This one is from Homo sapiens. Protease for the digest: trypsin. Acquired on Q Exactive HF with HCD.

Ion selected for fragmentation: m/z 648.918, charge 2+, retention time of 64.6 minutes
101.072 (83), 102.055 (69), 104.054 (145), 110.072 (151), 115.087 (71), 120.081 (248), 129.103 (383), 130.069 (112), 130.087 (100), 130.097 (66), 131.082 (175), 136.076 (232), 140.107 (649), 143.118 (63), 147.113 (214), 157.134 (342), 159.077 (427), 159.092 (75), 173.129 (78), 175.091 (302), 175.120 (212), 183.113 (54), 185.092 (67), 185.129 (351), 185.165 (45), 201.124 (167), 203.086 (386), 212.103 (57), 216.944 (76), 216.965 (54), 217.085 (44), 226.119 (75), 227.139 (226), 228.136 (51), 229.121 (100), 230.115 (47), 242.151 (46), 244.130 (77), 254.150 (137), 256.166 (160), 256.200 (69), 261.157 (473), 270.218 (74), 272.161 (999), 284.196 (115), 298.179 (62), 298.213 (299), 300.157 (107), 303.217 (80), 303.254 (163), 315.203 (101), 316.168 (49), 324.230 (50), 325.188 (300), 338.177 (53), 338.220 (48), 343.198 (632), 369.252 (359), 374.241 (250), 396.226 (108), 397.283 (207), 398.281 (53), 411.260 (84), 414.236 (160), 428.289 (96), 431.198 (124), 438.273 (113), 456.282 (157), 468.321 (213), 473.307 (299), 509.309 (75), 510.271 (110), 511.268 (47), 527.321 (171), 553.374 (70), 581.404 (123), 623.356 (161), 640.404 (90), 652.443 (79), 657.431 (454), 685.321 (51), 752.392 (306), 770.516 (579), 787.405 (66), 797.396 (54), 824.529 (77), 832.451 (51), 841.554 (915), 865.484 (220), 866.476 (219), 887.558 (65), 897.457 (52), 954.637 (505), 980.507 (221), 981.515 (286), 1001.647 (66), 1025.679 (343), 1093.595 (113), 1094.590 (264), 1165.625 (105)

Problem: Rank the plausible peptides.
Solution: SALALAIK(+56.03)VLNK
Match probability: 90%

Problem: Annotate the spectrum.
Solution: [(147.113, "y1"), (261.157, "y2"), (374.241, "y3"), (473.307, "y4"), (657.431, "y5"), (770.516, "y6"), (841.554, "y7"), (954.637, "y8"), (1025.679, "y9"), (159.077, "b2"), (272.161, "b3"), (343.198, "b4"), (456.282, "b5"), (527.321, "b6"), (640.404, "b7"), (824.529, "b8"), (129.103, "y1-H2O"), (130.087, "y1-NH3"), (244.130, "y2-NH3"), (254.150, "b3-H2O"), (325.188, "b4-H2O"), (438.273, "b5-H2O"), (509.309, "b6-H2O"), (131.082, "a2"), (315.203, "a4"), (428.289, "a5"), (157.134, "int AL-CO"), (185.129, "int AL"), (228.136, "int LN"), (256.166, "int ALA"), (270.218, "int IK(+56.03)-CO"), (284.196, "int K(+56.03)V"), (298.213, "int IK(+56.03)"), (369.252, "int AIK(+56.03)"), (397.283, "int IK(+56.03)V"), (468.321, "int AIK(+56.03)V")]

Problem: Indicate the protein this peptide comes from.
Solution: Proteasome subunit alpha type-4 (PSMA4, P25789), residues 188 to 199.

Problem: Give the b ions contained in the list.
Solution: b2, b3, b4, b5, b6, b7 and b8.

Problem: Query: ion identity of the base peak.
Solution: At m/z 272.161 the ion is b3, which denotes the first 3 residues (SAL), charge 1+.

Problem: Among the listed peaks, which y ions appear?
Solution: y1, y2, y3, y4, y5, y6, y7, y8 and y9.